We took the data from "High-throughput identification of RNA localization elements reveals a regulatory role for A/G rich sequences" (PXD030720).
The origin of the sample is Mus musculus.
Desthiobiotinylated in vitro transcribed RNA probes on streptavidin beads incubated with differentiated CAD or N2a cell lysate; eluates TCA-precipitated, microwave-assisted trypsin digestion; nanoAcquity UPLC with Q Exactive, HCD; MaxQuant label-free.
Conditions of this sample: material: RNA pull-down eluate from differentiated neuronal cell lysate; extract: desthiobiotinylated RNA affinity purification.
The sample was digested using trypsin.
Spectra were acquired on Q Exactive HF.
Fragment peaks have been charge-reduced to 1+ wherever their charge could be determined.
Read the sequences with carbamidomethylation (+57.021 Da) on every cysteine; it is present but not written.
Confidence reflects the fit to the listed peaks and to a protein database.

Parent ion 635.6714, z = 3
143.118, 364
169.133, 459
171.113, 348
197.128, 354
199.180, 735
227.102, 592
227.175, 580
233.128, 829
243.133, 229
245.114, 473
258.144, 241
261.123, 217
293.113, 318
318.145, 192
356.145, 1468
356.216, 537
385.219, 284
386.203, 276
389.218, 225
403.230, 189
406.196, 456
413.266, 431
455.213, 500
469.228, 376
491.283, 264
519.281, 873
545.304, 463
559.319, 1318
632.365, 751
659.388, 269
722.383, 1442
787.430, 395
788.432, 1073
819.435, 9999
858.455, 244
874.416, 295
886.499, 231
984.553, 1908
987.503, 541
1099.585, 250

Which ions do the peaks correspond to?
819.435	y7
356.145	int PEE
722.383	y6
559.319	y5
519.281	b4
233.128	int PY-CO
632.365	b5
199.180	a2
227.102	int PE
227.175	b2
987.503	b8
356.216	b3
455.213	int PEEV
169.133	int VP-CO
406.196	int LEY
469.228	int LPEE
197.128	int VP
293.113	int EY
385.219	y3-H2O
386.203	y3-NH3
491.283	a4
858.455	b7
258.144	y2-NH3
243.133	int LE
261.123	int PY
318.145	int PYG
403.230	y3

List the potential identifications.
LLEYLPEEVPYGVQQK (99%)

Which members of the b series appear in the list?
b2, b3, b4, b5, b7 and b8.

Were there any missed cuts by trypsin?
It has none.

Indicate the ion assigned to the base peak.
m/z 819.435 is y7: the last 7 residues (PYGVQQK), charge 1+.

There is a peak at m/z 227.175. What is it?
mz=227.175; ion=b2; description=the first 2 residues (LL), charge 1+